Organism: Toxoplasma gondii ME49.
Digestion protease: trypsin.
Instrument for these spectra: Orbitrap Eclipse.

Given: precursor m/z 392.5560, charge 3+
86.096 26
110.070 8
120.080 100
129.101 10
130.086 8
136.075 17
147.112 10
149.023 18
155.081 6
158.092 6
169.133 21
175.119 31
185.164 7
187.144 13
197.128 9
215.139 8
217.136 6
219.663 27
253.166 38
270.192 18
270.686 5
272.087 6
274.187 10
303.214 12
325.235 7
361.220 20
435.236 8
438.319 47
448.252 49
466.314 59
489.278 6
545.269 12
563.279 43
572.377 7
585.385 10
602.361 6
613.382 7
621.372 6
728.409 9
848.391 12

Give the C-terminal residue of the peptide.
Arginine, written R.

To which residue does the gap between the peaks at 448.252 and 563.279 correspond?
Measured gap 115.027 versus residue mass 115.027: a match to aspartate (D).

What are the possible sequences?
LRPVFDSSVR
Estimated confidence: 99%

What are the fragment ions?
175.119  y1
274.187  y2
361.220  y3
448.252  y4
563.279  y5
270.192  b2
466.314  b4
613.382  b5
728.409  b6
158.092  y1-NH3
545.269  y5-H2O
253.166  b2-NH3
438.319  a4
585.385  a5
169.133  internal PV-CO
197.128  internal PV
86.096  L/I immonium
120.080  F immonium

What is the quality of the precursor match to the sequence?
Calculated m/z 392.5559 implies an error of +0.3 ppm.